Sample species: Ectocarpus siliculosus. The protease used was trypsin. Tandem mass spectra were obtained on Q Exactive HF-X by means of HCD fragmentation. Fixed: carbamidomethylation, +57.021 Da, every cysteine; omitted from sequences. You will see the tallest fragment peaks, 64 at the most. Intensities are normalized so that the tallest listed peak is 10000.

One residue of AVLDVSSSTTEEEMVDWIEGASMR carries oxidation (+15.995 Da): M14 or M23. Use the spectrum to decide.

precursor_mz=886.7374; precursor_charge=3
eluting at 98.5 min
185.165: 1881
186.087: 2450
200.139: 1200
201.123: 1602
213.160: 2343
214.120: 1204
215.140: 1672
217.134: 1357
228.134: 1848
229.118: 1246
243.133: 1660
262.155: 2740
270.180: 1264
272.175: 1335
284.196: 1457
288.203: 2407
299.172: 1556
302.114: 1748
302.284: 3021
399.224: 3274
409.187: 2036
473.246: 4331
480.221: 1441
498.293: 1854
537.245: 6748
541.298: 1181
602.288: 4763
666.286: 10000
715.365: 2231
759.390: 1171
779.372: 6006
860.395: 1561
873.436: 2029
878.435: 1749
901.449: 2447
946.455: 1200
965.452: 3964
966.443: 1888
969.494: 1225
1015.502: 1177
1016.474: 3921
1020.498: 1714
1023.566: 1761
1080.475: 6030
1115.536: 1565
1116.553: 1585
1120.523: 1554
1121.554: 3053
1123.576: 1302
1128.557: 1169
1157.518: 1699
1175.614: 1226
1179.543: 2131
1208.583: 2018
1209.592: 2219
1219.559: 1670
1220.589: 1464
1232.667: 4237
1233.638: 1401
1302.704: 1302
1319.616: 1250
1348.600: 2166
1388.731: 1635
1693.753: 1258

The peptide is AVLDVSSSTTEEEMVDWIEGASM(+15.99)R; the site is M23. Supporting ion data: y5 at 537.245, y6 at 666.286 and y9 at 1080.475. Fit: M23, not M14.

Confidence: very strong
Matched peaks:
666.286  y6
537.245  y5
1080.475  y9
779.372  y7
602.288  y6-CH4SO
473.246  y5-CH4SO
965.452  y8
1016.474  y9-CH4SO
399.224  b4
901.449  y8-CH4SO
1348.600  b13
1179.543  y10
409.187  y3
498.293  b5
1219.559  b12
284.196  b3
480.221  y4
1693.753  b16
759.390  b8